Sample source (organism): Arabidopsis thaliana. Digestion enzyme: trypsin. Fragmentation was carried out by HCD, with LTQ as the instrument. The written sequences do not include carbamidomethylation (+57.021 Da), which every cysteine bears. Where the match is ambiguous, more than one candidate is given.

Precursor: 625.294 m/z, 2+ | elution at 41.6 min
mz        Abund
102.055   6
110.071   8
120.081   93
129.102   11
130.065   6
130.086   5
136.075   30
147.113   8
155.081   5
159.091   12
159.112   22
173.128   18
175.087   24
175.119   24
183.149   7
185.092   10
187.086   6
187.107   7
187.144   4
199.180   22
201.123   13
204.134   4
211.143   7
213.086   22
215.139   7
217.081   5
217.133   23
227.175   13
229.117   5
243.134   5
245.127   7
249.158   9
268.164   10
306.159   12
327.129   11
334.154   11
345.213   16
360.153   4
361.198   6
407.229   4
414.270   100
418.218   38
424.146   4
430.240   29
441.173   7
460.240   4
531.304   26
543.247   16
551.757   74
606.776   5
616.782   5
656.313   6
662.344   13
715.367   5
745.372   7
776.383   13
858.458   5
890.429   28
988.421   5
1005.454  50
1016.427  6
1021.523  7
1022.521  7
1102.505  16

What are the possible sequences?
FPDNNMLGWR
Est. probability: 99%

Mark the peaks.
Imm-F (120.081) | Imm-W (159.091) | y1 (175.119) | PD-CO internal (185.092) | PD internal (213.086) | a2 (217.133) | b2 (245.127) | PDN internal (327.129) | b3 (360.153) | y2 (361.198) | y3 (418.218) | PDNN internal (441.173) | y4 (531.304) | y9-NH3 2+ (543.247) | y9 2+ (551.757) | parent-NH3 2+ (616.782) | y5 (662.344) | y6 (776.383) | y7 (890.429) | y8-NH3 (988.421) | y8 (1005.454) | y9 (1102.505)

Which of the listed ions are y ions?
y1, y2, y3, y4, y5, y6, y7, y8 and y9.

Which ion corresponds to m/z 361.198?
The identity of the m/z 361.198 peak is y2: the last 2 residues (WR), charge 1+.

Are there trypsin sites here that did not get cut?
It has none.

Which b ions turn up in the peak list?
b2 and b3.